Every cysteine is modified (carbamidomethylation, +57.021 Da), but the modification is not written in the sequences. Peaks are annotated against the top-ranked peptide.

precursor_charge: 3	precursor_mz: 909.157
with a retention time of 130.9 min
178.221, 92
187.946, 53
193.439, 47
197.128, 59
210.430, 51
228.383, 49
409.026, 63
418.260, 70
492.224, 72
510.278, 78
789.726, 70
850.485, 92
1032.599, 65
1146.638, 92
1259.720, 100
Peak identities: 1032.599 (y10) | 1146.638 (y11 +N) | 1259.720 (y12 +L) | 197.128 (b2 +VP)
Best match: VPILVAQEGESSQQLNDSSVIISALK
Certainty: 60%
Other possibilities: something unlisted - 40%

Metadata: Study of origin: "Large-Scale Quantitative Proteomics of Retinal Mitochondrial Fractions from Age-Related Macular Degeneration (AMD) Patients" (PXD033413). This sample is of Homo sapiens origin. Conditions of this sample: material: retinal pigment epithelium, organelle-enriched fraction; clinical group: early AMD (Minnesota Grading System stage 2). Enzymatic digestion was performed using trypsin. Measurements were performed with Orbitrap Fusion Lumos as the instrument.